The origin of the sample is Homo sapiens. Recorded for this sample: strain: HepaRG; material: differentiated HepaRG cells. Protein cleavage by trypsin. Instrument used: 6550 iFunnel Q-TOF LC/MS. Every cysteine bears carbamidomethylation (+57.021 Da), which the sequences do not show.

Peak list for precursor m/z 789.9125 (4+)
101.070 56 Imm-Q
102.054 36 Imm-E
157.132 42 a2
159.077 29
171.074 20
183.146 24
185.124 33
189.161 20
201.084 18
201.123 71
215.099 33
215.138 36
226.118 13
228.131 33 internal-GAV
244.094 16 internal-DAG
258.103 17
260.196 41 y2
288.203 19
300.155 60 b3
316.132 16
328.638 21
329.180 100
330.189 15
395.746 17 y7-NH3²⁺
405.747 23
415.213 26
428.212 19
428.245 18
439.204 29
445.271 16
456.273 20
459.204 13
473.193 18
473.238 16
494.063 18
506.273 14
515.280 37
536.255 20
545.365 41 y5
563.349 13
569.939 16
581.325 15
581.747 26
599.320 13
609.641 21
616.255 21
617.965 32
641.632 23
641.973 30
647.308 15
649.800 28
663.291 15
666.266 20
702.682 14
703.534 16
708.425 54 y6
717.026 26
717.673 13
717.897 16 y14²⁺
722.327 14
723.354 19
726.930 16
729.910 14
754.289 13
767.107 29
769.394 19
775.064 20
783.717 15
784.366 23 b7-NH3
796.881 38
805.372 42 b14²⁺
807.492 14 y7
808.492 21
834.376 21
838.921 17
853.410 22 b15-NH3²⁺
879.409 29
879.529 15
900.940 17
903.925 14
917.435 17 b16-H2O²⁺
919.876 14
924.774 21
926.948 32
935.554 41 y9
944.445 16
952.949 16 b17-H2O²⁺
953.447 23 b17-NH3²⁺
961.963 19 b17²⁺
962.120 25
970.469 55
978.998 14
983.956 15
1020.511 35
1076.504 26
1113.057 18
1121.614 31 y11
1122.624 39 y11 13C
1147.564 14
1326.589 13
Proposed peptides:
  LADLMEQHQEELATIEALDAGAVYTLALK: 0.90
Chemical formula: C139H226N34O47S
Calculated monoisotopic mass: 3155.6060 Da
Error: +4.7 ppm
Bond coverage: 10 of 28
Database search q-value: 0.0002
From protein: Cytosolic 10-formyltetrahydrofolate dehydrogenase (ALDH1L1, O75891)
Location: 492-520
Species: Homo sapiens
Neutral mass: 3155.621 Da
Residues whose order the peaks leave open: L1-D3, L4-T14, E16-A17, D19-A20, G21-A22, T25-A27, L28-K29